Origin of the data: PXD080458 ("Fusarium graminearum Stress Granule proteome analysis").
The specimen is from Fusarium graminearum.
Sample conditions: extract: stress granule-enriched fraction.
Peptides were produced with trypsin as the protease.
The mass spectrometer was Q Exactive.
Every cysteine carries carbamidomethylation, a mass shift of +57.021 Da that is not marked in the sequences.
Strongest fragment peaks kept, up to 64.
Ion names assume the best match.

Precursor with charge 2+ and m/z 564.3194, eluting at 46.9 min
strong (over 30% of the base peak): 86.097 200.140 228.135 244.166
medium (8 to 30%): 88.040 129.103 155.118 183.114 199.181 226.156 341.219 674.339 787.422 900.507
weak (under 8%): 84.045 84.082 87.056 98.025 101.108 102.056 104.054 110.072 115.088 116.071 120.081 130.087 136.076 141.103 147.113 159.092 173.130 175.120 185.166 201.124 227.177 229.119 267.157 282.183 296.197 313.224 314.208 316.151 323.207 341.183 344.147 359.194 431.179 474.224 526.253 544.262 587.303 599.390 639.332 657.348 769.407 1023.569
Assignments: 147.113 = y1 +K; 244.166 = y2 +P; 359.194 = y3 +D; 474.224 = y4 +D; 587.303 = y5 +L; 674.339 = y6 +S; 787.422 = y7 +L; 900.507 = y8 +L; 228.135 = b2 +NI; 341.219 = b3 +L; 129.103 = y1-H2O; 130.087 = y1-NH3; 226.156 = y2-H2O; 341.183 = y3-H2O; 769.407 = y7-H2O; 323.207 = b3-H2O; 87.056 = a1; 200.140 = a2; 313.224 = a3; 173.130 = int LS-CO; 183.114 = int LS-H2O; 199.181 = int IL-CO; 201.124 = int LS; 227.177 = int IL; 229.119 = int LD; 296.197 = int LLS-H2O; 314.208 = int LLS; 316.151 = int SLD; 344.147 = int LDD; 431.179 = int SLDD; 84.082 = immonium K-NH3; 86.097 = immonium L/I; 88.040 = immonium D; 101.108 = immonium K
Peptide candidates:
1. NILLSLDDPK (prob. 99%)
Calculated mass: 1126.6234 Da | Mass error: +0.8 ppm | Measured neutral mass: 1126.624 Da | Stretches of unproven order: N1-I2